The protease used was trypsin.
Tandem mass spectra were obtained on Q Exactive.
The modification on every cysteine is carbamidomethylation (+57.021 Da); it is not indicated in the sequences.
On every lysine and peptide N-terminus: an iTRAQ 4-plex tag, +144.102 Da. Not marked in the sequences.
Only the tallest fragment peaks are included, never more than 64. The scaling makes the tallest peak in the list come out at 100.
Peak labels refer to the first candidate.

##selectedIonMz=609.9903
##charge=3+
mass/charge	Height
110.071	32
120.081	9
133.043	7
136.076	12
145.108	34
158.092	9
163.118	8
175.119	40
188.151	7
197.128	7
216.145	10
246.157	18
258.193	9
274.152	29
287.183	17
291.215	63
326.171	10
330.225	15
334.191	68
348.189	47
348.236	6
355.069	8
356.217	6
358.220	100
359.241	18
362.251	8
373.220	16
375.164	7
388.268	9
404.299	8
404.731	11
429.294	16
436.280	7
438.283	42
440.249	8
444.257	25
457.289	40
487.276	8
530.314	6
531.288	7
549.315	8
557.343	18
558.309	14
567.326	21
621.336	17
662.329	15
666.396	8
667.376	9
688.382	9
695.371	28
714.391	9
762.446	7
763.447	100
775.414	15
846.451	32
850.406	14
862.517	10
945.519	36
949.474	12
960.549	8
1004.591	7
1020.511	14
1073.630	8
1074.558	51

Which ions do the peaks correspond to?
mz,ion
175.119,y(1) +R
246.157,y(2) +A
359.241,y(3) +L
621.336,y(5) +FD
850.406,y(7) +ND
949.474,y(8) +V
1020.511,y(9) +A
487.276,b(3) +RGE
558.309,b(4) +A
695.371,b(5) +H
348.189,b(5)^2+
404.731,b(6)^2+ +L
440.249,b(7)^2+ +A
158.092,y(1)-NH3
960.549,b(8)-H2O
530.314,a(4)
667.376,a(5)
110.071,imm(H)
120.081,imm(F)
145.108,tag ion

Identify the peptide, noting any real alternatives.
1. RGEAHLAVNDFDLAR [confident]

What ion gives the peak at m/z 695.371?
mz=695.371; ion=b(5); description=the first 5 residues (RGEAH), charge 1+

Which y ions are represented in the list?
y1, y2, y3, y5, y7, y8 and y9.